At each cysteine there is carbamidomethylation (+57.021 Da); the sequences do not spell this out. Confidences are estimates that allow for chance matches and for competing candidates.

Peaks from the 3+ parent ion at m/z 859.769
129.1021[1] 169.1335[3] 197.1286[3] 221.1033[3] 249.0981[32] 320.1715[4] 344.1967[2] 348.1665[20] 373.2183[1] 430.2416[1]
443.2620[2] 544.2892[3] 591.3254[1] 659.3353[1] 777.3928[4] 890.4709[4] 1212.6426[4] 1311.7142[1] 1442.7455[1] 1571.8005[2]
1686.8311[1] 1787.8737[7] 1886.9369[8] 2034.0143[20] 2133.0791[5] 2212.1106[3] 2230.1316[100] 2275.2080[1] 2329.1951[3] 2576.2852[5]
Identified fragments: 373.22 (y3 +PTR) | 591.33 (y5 +FA) | 777.39 (y7 +GE) | 890.47 (y8 +L) | 1212.64 (y11 +GHK) | 1311.71 (y12 +V) | 1442.75 (y13 +M) | 1571.80 (y14 +E) | 1686.83 (y15 +D) | 1787.87 (y16 +T) | 1886.94 (y17 +V) | 2034.01 (y18 +F) | 2133.08 (y19 +V) | 2230.13 (y20 +P) | 2329.20 (y21 +V) | 249.10 (b2 +[-17.0265]-QH) | 348.17 (b3 +V) | 544.29 (b5 +PV) | 2212.11 (y20-H2O) | 221.10 (a2) | 320.17 (a3) | 169.13 (VP-CO internal) | 197.13 (VP internal) | 344.20 (PVF internal) | 443.26 (VPVF internal) | 659.34 (PVFVTD internal)
Proposed peptides:
#1 [-17.0265]-QHVPVFVTDEMVGHKLGEFAPTR (confidence 99%)
Formula: C117H177N31O33S
Explained intensity: 96%
Backbone bonds with an ion: 15 of 22
Source protein: Small ribosomal subunit protein uS19 (rpsS, P0A7U5)
Protein positions: 56-78
Organism: Escherichia coli

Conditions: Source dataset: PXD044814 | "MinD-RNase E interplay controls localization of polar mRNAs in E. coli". Sampled organism(s): Escherichia coli. Minicells purified and lysed; anti-GFP pull-down of MS2-GFP-bound mRNA-protein complexes; on-bead trypsin digestion, C18 stage tips; nano-UPLC (Easy-nLC1000) 240-min gradient on Q Exactive Plus, HCD; MaxQuant/Perseus analysis. Conditions of this sample: strain: chi1488 (minicell-producing); material: minicells (cell poles); extract: anti-GFP pull-down of MS2-GFP-bound RNA, on-bead tryptic digest. Proteins were subjected to digestion with trypsin. MS/MS acquired on Q Exactive Plus. These are deconvoluted peaks, so an ion of higher charge, the precursor included, can appear at its 1+ m/z.